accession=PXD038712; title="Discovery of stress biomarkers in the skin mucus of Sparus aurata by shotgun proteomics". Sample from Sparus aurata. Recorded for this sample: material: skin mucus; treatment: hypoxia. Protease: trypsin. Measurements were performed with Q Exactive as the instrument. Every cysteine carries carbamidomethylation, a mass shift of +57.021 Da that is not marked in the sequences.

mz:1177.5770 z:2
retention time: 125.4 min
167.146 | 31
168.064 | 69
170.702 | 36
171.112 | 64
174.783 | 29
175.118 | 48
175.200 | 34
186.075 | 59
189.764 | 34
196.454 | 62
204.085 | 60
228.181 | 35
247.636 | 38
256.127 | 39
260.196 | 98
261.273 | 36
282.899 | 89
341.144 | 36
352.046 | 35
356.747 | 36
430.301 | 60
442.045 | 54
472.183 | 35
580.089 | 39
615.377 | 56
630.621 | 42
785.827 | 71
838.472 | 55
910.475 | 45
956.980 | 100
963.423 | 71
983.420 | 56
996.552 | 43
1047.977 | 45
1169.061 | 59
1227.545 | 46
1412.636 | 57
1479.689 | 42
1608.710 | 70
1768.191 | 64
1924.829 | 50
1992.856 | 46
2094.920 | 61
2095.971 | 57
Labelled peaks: y2 +LK 260.196, y4 +GI 430.301, y6 +NA 615.377, y17^2 956.980, b3 +TGP 256.127, b14 1479.689, b15 +E 1608.710, b18 +MNA 1924.829, b20 +GI 2094.920, b20^2 1047.977, parent-NH3^2 1169.061, int GPAD 341.144
Assignment: TGPADTFNDRVFASEMNAGILK 0.90
Modified residues: none | Error: +0.9 ppm | Share of listed intensity explained: 31% | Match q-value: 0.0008 | Organism: Sparus aurata | Precursor neutral mass: 2353.139 Da | Residues the ladder does not order: T1-P3, A4-D5, T6-S14, N17-A18, G19-I20, L21-K22